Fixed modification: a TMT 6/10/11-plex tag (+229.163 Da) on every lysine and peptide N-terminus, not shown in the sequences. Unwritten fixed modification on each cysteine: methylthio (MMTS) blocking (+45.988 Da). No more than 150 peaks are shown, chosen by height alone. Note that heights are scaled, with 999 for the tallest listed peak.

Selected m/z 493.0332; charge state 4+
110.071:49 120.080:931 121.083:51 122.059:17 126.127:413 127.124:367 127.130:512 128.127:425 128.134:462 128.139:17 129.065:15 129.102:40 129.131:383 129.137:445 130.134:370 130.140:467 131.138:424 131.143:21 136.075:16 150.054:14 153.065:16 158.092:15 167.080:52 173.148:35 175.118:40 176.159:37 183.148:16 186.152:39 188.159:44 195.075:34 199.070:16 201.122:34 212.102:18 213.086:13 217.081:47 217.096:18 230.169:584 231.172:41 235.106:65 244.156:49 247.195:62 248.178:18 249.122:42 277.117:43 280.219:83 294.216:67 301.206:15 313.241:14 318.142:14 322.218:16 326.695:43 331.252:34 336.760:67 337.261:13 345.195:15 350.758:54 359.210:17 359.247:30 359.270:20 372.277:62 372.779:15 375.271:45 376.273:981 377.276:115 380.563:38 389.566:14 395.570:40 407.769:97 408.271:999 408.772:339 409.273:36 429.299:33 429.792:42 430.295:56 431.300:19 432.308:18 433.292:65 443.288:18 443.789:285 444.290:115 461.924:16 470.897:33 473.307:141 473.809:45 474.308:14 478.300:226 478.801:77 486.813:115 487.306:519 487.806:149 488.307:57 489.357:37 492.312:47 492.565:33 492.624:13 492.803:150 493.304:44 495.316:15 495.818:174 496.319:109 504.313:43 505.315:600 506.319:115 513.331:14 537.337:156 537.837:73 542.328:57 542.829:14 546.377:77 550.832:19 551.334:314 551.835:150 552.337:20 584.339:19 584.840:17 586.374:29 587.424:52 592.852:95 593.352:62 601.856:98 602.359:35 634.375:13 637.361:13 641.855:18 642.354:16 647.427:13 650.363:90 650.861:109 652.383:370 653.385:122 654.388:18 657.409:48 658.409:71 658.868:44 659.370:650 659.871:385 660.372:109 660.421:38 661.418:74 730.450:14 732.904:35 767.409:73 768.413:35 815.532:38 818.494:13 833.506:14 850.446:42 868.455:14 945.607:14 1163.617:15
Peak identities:
y1 +K 376.273
y2 +E 505.315
y3 +F 652.383
y3^2+ 326.695
y4 +D 767.409
y5 +T 868.455
b1 +K 587.424
b1^2+ 294.216
b2^2+ +I 350.758
b3 +D 815.532
b3^2+ 408.271
b4^2+ +A 443.789
b5^2+ +S 487.306
b6^2+ +Q 551.334
b7^2+ +T 601.856
b8^2+ +D 659.370
b9^2+ +F 732.904
y1-17 359.247
y2-18^2+ 244.156
y3-18 634.375
y5-18 850.446
b5-18^2+ 478.300
b6-18^2+ 542.328
b7-18^2+ 592.852
b8-18^2+ 650.363
b8-17^2+ 650.861
int TD-18 199.070
int TD 217.081
int FE-28 249.122
int FE 277.117
immonium F 120.080
intact tag 230.169
reporter ion 126.127
reporter ion 127.124
reporter ion 127.130
reporter ion 128.127
reporter ion 128.134
reporter ion 128.139
reporter ion 129.131
reporter ion 129.137
reporter ion 130.134
reporter ion 130.140
reporter ion 131.138
reporter ion 131.143
immonium F 13C 121.083
intact tag 13C 231.172
y1 13C 377.276
b3^2+ 13C 408.772
b3^2+ 13C2 409.273
b4^2+ 13C 444.290
b5-18^2+ 13C 478.801
b5^2+ 13C 487.806
b5^2+ 13C2 488.307
y2 13C 506.319
b6-18^2+ 13C 542.829
b6^2+ 13C 551.835
b6^2+ 13C2 552.337
b7-18^2+ 13C 593.352
b7^2+ 13C 602.359
y3 13C 653.385
y3 13C2 654.388
b8^2+ 13C 659.871
b8^2+ 13C2 660.372
y4 13C 768.413
What it could be:
1. KIDASQTDFEK - 99%
Calculated mass: 1968.1136 Da
Intensity explained: 80%
Backbone bonds with an ion: 10 of 10
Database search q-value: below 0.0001
Source protein: Protein transport protein Sec31A (Sec31a, Q9Z2Q1)
Location: 460-470
Protein's organism: Rattus norvegicus
Precursor neutral mass: 1968.104 Da
Stretches of unproven order: none

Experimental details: The study's record names Mus musculus and Rattus norvegicus. Proteins were digested with trypsin. Measurements were performed with Q Exactive HF as the instrument.